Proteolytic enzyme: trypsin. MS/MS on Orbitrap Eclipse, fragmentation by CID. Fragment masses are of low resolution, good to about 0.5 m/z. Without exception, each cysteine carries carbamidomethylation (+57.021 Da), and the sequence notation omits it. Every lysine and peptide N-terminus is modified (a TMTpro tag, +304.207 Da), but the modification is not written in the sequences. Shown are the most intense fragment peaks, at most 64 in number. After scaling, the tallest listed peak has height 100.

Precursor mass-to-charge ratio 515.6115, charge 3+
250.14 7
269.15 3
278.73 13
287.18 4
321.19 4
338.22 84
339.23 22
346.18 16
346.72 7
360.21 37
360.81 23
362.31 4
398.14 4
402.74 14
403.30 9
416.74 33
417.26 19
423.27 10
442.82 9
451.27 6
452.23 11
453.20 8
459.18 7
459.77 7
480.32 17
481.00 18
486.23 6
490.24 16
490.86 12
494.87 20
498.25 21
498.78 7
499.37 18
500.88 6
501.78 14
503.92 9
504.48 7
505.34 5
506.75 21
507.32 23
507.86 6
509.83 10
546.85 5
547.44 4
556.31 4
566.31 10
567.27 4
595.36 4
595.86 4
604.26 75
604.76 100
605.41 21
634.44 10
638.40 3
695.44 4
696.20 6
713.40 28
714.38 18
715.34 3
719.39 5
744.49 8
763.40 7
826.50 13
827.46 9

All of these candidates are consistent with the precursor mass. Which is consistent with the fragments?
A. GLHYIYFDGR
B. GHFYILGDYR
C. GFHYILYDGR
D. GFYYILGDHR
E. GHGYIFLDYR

Selected: E, GHGYIFLDYR. Looking at matched b and y ions, we get 2 for A, 8 for B, 3 for C, 1 for D and 17 for E.

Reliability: confident
Annotated peaks: y2 at 338.22, y4 at 566.31, y5 at 713.40, y6 at 826.50, b1 at 362.31, b3 at 556.31, b3²⁺ at 278.73, b4 at 719.39, b4²⁺ at 360.21, b5²⁺ at 416.74, b6²⁺ at 490.24, b7²⁺ at 546.85, b8²⁺ at 604.76, y2-NH3 at 321.19, prec-H2O³⁺ at 509.83, y4 iso1 at 567.27, y6 iso1 at 827.46